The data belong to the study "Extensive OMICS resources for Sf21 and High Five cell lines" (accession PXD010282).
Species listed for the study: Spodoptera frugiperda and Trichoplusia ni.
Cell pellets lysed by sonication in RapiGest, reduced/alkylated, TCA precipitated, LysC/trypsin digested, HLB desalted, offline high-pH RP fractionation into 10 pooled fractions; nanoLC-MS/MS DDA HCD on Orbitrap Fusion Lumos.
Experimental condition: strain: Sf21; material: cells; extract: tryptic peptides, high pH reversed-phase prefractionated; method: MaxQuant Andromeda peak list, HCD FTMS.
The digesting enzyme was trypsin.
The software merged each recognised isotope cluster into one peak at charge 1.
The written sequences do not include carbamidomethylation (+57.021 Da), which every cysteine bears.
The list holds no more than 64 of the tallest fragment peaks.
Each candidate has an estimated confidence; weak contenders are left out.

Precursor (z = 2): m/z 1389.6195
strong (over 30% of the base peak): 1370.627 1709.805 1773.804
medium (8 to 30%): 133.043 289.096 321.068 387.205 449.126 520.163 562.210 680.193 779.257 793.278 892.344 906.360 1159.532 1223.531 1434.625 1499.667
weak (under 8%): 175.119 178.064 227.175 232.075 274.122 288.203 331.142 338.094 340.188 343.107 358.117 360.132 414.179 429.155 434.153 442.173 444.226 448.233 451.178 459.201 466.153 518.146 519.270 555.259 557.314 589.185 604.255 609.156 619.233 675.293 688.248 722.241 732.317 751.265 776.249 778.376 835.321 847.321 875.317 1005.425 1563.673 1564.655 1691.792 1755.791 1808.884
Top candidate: ILCCQCAVPIEPNPSNM[Oxidation]CVACLR
Conf.: 0.99
PTMs: oxidation on M17
Precursor mass error: -0.2 ppm
Share of listed intensity explained: 71%
Backbone bonds with an ion: 14 of 22
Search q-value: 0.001
Neutral mass: 2777.224 Da
Order not fixed by the main ion series: C4-Q5, P9-I10, P12-N13, P14-M17, C18-V19
Peak annotations: 133.04 imm(C(cam)) | 175.12 y1 | 227.18 b2 | 288.20 y2 | 331.14 internal CAV | 340.19 internal PIE | 360.13 internal QCA | 387.21 b3 | 434.15 internal LCC | 444.23 internal VACL | 448.23 y3 | 449.13 internal CCQ | 459.20 internal QCAV | 519.27 y4 | 520.16 internal CQCA | 562.21 internal LCCQ | 609.16 internal CCQC | 675.29 b5 | 778.38 y6 | 835.32 b6 | 906.36 b7 | 1005.43 b8 | 1159.53 y10-64 | 1223.53 y10 | 1370.63 y12-64 | 1434.63 y12 | 1499.67 y13-64 | 1563.67 y13 | 1709.81 y15-64 | 1755.79 y15-18 | 1773.80 y15 | 1808.88 y16-64